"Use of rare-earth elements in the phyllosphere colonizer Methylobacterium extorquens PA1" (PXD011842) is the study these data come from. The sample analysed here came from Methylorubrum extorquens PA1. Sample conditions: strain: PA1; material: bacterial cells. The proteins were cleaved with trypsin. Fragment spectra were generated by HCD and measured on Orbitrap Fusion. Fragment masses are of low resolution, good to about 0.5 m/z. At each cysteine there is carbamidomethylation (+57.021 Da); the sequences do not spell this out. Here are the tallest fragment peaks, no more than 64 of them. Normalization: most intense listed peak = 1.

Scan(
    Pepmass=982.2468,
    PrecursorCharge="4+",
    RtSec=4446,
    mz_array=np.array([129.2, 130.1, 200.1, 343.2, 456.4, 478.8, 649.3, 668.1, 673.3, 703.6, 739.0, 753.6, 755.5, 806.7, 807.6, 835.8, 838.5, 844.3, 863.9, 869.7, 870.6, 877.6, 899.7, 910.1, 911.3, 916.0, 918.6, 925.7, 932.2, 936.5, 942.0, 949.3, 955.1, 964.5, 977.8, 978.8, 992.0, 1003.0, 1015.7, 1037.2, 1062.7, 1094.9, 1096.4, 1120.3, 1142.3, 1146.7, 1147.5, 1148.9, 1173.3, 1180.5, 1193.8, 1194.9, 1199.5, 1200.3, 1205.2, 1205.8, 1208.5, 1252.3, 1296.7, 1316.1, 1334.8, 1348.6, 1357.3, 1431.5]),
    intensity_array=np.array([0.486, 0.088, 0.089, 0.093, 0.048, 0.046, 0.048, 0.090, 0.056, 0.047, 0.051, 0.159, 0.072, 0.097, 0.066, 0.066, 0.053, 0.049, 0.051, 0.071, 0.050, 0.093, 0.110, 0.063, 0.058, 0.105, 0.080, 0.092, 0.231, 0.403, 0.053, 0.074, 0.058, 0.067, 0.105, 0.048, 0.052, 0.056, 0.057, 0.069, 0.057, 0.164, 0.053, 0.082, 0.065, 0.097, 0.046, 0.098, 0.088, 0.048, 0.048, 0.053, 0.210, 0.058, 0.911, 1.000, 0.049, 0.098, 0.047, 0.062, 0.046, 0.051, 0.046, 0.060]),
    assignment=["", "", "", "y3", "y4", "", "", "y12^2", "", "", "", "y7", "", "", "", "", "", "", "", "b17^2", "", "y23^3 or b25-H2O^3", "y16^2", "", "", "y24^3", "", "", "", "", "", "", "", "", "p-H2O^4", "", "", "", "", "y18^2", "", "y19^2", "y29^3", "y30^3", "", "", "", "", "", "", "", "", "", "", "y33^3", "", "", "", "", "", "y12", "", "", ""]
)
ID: LAKPASALLSDIDKNTVDFQANYDGEHEEPTVLPAR via the M+1 peak
P(correct): 65%
Also possible: LAKPASALLSDIDKNTVDFQAN(+0.98)YDGEHEEPTVLPAR [10%]; LAKPASALLSDIDKNTVDFQ(+0.98)ANYDGEHEEPTVLPAR [5%]; LAKPASALLSDIDKN(+0.98)TVDFQANYDGEHEEPTVLPAR [5%]; another sequence or form [15%]
From protein: DNA gyrase subunit A (gyrA, A0A1P8QMZ6)
Position in protein: 138-173
Precursor neutral mass: 3924.958 Da (M+1 peak)